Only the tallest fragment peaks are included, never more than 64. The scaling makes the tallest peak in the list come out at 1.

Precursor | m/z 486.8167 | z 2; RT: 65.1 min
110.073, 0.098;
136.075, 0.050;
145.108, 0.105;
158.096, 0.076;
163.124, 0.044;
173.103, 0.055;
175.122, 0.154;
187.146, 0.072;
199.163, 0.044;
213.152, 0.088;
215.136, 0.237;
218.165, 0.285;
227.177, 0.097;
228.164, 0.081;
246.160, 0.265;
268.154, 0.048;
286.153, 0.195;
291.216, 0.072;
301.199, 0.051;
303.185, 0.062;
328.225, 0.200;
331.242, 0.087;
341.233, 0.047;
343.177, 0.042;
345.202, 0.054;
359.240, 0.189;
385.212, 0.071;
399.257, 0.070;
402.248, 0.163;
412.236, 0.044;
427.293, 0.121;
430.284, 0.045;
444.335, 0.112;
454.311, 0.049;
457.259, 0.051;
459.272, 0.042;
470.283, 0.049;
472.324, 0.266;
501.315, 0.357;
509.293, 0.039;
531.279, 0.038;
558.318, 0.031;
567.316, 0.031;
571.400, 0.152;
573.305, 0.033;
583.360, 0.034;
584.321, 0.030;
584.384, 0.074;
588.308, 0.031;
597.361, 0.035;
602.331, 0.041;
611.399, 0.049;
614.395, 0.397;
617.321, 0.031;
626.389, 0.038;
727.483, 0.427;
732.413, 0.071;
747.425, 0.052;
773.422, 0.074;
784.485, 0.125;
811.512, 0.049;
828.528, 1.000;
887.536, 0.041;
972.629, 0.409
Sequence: (+144.10)-TILVVAGR
Assignment confidence: 0.99
Modified residues: an iTRAQ 4-plex tag on the N-terminus | Elemental formula: C41[13C]3H81N12[15N]O11 | Calculated mass: 971.6250 Da | Error: -6.3 ppm | Intensity explained: 52% | Backbone bonds with an ion: 5 of 7 | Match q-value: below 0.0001 | Measured neutral mass: 971.619 Da | Residues the ladder does not order: V5-G7
Marked peaks: intact tag 145.108 | y1-NH3 158.096 | y1 175.122 | a1 218.165 | internal-IL 227.177 | b1 246.160 | y3-NH3 286.153 | a2 331.242 | b2-H2O 341.233 | b2 359.240 | y4-NH3 385.212 | y4 402.248 | a3 444.335 | b3-H2O 454.311 | b3 472.324 | y5 501.315 | b4 571.400 | y6-NH3 597.361 | y6 614.395 | y7 727.483 | p 972.629

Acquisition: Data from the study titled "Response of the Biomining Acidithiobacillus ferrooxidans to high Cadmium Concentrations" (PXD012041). The sample material stems from Acidithiobacillus ferrooxidans ATCC 53993. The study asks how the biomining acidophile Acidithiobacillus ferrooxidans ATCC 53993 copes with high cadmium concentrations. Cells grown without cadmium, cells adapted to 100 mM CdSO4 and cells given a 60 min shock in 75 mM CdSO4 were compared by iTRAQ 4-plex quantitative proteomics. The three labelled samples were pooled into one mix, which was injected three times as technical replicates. Sample details: strain: ATCC 53993; material: cells; itraq mix: control (114), adapted to 100 mM CdSO4 (115), 60 min shock in 75 mM CdSO4 (116). Digestion protease: trypsin. Spectra from TripleTOF 5600.